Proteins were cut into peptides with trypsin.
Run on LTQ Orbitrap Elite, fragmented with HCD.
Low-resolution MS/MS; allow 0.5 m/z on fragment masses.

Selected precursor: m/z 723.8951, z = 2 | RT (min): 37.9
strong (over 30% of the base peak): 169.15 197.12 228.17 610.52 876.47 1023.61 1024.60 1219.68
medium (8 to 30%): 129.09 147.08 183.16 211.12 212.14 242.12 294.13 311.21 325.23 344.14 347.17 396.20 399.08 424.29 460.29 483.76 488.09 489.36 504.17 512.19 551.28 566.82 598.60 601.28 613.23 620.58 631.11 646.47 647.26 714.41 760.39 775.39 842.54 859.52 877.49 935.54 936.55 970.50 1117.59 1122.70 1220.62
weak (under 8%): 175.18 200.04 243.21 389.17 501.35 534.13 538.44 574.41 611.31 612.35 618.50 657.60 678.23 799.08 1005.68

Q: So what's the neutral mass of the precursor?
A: 1445.776 Da, the result of (m/z minus 1.00728) times 2.

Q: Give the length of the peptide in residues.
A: Residues: 13.

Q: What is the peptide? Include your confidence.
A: INPVFTEGEITVK - 99%

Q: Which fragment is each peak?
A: {"y1-18": 129.09, "y1": 147.08, "a2": 200.04, "b2-17": 211.12, "b2": 228.17, "b3": 325.23, "y3": 347.17, "a4": 396.20, "b4": 424.29, "y4": 460.29, "y11(2+)": 610.52, "y6": 646.47, "y7": 775.39, "y8-17": 859.52, "y8": 876.47, "y8+i": 877.49, "b9-17": 970.50, "y9-18": 1005.68, "y9": 1023.61, "y9+i": 1024.60, "y10": 1122.70, "y11": 1219.68, "y11+i": 1220.62}

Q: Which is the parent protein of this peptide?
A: Cellulosome anchoring protein cohesin region (Ccel_0733, B8I7V5, Ruminiclostridium cellulolyticum), residues 218 to 230.

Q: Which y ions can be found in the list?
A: y1, y3, y4, y6, y7, y8, y9, y10 and y11.

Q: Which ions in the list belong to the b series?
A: b2, b3 and b4.